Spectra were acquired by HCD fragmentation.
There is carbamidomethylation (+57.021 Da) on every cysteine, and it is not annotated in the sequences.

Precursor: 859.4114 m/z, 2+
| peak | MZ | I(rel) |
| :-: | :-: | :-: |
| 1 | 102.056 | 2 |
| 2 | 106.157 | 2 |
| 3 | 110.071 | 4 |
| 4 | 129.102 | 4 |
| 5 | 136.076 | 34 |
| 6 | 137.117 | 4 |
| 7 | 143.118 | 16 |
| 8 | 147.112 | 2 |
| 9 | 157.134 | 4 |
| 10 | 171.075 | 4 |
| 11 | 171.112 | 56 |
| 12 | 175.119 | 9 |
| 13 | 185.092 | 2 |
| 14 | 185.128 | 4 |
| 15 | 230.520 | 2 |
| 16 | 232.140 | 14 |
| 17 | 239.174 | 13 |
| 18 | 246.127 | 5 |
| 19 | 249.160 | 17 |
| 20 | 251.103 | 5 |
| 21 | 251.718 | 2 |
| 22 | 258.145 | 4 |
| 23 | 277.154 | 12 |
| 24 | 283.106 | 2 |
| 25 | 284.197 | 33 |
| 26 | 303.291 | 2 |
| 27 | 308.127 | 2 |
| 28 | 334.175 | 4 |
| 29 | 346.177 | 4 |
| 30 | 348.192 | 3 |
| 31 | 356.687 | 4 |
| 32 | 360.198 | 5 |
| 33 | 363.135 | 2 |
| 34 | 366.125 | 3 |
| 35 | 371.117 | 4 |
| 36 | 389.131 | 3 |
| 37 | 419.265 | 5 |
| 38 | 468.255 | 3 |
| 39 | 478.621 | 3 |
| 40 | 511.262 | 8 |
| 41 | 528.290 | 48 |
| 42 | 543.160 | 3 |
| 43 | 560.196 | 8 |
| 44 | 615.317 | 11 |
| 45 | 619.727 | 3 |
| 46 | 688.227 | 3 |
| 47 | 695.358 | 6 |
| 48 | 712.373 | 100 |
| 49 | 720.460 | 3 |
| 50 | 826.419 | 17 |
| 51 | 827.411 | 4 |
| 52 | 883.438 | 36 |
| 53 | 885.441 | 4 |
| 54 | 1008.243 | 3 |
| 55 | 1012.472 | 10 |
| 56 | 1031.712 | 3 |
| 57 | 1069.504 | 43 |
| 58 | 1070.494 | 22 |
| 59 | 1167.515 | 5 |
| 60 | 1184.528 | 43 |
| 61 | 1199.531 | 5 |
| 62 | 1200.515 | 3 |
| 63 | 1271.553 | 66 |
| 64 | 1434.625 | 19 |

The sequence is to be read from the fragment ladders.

The precursor sits at m/z 859.4114 with charge 2+, so the neutral mass is 1716.808 Da.

y-ion series, C-terminus onward, starting at 19.018 (water plus a proton):
y1 175.119: +156.101 = R
y2 232.140: +57.021 = G
y3 360.198: +128.058 = Q
y5 528.290: +168.092 = a gap that may be A + P (this step gives no order)
y6 615.317: +87.027 = S
y7 712.373: +97.056 = P
y8 826.419: +114.046 = N
y9 883.438: +57.019 = G
y10 1012.472: +129.034 = E
y11 1069.504: +57.032 = G
y12 1184.528: +115.024 = D
y13 1271.553: +87.025 = S
y14 1434.625: +163.072 = Y
Subtracting the last y ion from MH+: 283.19 = unidentified residues

The b-ion series, read from the N-terminus, with a start of 1.007 (one proton):
b2 171.112: +170.105 = a gap that may be A + V, or G + L/I (this step gives no order)
b3 284.197: +113.085 = L/I

What the steps support is (170.105 Da)LYSDGEGNPS(168.092 Da)QGR; they leave the rest open. Leu and Ile weigh the same, so both are written L.

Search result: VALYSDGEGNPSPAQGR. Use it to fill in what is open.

Gap 170.105 -> VA (170.106)
Gap 168.092 -> PA (168.090)
The whole peptide comes to 1716.807 Da, against 1716.808 measured.

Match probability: 99%
Fragment ions: 102.056 = immonium E | 136.076 = immonium Y | 143.118 = a2+ | 157.134 = internal AL-CO | 171.112 = b2+ | 175.119 = y1+ | 185.092 = internal PS | 185.128 = internal AL | 232.140 = y2+ | 249.160 = internal LY-CO | 251.103 = internal YS | 277.154 = internal LY | 284.197 = b3+ | 348.192 = internal ALY | 360.198 = y3+ | 389.131 = internal SDGE | 511.262 = y5-NH3+ | 528.290 = y5+ | 615.317 = y6+ | 712.373 = y7+ | 826.419 = y8+ | 883.438 = y9+ | 1012.472 = y10+ | 1069.504 = y11+ | 1184.528 = y12+ | 1271.553 = y13+ | 1434.625 = y14+